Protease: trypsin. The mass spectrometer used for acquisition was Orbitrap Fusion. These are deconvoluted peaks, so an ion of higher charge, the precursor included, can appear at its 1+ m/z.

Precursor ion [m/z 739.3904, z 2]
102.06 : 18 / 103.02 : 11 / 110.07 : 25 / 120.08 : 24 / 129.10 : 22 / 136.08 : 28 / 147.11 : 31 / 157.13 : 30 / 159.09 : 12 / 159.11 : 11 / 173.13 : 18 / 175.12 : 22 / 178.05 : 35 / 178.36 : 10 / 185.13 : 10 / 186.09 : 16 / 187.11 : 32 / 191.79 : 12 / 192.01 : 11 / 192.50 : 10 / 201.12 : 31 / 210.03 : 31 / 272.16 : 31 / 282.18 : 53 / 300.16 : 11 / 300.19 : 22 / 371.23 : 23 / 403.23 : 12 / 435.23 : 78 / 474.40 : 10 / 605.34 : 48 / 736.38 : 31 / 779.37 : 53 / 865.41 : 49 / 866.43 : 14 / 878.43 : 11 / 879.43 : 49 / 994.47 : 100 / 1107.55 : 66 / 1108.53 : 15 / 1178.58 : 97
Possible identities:
#1 VSIALEEMGLPYR | firm
Modified residues: none; Precursor mass error: +1.1 ppm; Cleavages seen: 9 of 12; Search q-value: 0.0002; Neutral mass: 1476.766 Da
What each peak is: {"102.06": "E immonium", "136.08": "Y immonium", "157.13": "int(IA-CO)", "159.11": "a2", "173.13": "int(SI-CO)", "175.12": "y1", "185.13": "int(IA)", "187.11": "b2", "201.12": "int(SI)", "272.16": "int(SIA)", "282.18": "b3-H2O", "300.19": "b3", "371.23": "b4", "435.23": "y3", "605.34": "y5", "736.38": "y6", "865.41": "y7", "994.47": "y8", "1107.55": "y9", "1178.58": "y10"}